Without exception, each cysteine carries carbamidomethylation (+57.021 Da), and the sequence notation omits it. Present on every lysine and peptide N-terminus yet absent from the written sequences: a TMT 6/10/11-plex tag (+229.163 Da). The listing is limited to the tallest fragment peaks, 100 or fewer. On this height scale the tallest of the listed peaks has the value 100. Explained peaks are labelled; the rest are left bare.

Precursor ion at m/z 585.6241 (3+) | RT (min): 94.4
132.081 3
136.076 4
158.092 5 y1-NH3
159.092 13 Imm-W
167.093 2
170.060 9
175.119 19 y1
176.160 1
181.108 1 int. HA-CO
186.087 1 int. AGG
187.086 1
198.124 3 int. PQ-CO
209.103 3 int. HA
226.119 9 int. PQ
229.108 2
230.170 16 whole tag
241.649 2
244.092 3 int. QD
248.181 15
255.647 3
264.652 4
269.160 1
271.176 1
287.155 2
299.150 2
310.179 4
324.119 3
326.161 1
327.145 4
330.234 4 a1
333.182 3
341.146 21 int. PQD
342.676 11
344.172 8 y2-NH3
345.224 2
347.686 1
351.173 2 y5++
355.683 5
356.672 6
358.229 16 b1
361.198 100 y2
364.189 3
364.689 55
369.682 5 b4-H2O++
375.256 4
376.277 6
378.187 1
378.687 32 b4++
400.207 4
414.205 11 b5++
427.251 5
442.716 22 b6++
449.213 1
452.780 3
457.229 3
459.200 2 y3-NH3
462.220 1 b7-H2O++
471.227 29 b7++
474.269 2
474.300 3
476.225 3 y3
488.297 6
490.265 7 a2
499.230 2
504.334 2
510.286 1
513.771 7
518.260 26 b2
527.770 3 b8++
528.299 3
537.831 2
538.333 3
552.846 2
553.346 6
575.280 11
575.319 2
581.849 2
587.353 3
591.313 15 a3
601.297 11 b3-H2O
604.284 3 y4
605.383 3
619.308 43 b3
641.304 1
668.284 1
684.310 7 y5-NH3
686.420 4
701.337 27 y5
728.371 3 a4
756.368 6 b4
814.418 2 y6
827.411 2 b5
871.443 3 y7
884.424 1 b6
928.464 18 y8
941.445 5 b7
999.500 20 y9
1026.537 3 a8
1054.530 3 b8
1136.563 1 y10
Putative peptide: QCTHAGGLPQDWR
How sure: high, 99%
Alternative assignments: nothing close
Precursor mass error: -0.9 ppm
Intensity explained: 69%
Neutral mass: 1753.850 Da

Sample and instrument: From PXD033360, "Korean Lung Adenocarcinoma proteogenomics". The sample originates from Homo sapiens. Conditions of this sample: material: lung tissue; clinical group: never-smoker lung adenocarcinoma without EGFR or ALK alteration; extract: tryptic peptides, high-pH reversed-phase fraction, global proteome; fraction: 5. The digesting enzyme was trypsin. Fragment spectra were generated by HCD and measured on Q Exactive.